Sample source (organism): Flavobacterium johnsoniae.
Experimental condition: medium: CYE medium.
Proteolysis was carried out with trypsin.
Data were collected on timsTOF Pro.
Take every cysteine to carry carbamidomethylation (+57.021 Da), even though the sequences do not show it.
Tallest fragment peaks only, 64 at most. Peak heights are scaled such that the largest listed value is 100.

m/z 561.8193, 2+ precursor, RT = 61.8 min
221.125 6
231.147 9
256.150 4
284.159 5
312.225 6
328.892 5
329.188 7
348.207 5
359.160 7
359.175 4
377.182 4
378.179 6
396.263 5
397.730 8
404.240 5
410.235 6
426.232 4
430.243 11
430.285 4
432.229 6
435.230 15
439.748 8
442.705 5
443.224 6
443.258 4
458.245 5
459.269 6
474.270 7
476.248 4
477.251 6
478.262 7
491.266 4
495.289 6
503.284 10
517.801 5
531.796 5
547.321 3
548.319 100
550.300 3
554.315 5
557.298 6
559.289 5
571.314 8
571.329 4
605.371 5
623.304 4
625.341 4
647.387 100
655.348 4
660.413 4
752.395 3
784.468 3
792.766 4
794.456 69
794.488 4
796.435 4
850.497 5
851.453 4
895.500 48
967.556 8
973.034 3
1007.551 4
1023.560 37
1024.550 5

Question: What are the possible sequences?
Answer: VGATFVLYPR - 99%

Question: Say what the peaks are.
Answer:
435.230	y3 +YPR
548.319	y4 +L
647.387	y5 +V
794.456	y6 +F
397.730	y6++
895.500	y7 +T
1023.560	y9 +GA
476.248	b5
851.453	b8 +VLY
439.748	y7-NH3++
503.284	y9-H2O++
458.245	b5-H2O
377.182	int. GATF

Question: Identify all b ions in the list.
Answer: b5 and b8.